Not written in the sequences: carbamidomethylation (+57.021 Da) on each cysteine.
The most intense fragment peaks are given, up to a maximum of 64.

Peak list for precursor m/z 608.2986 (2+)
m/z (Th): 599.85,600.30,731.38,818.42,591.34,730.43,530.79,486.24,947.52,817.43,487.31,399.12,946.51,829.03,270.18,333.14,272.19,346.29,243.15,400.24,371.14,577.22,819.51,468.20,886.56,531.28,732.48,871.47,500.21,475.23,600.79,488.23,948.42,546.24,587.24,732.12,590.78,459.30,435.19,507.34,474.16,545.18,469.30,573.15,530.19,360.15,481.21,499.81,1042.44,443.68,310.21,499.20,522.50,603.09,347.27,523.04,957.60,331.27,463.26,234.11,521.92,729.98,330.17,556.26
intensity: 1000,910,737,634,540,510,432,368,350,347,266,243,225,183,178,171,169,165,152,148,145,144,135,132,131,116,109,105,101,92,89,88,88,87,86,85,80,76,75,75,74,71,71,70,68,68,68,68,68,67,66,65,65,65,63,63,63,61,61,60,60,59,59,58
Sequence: GVLESPSAEGNR (99%)
PTMs: none
Elemental formula: C49H82N16O20
Error: -5.3 ppm
Bond coverage: 6 of 11
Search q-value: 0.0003
Explained peaks:
| m/z | ion |
|---|---|
| 270.18 | b3 |
| 272.19 | y2-NH3 |
| 346.29 | y3 |
| 399.12 | b4 |
| 468.20 | b5-H2O |
| 475.23 | y4 |
| 486.24 | b5 |
| 546.24 | y5 |
| 730.43 | y7 |
| 817.43 | y8 |
| 946.51 | y9 |
| 1042.44 | y10-NH3 |

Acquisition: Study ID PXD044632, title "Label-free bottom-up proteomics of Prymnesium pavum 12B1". The sample was taken from Prymnesium parvum. Sample details: strain: 12B1; material: lyophilized cell pellet; extract: tryptic peptides (urea/SDS lysate). Protein cleavage by trypsin. The fragmentation method was CID, and the measurements were made on Orbitrap Fusion. Low-resolution MS/MS; allow 0.5 m/z on fragment masses.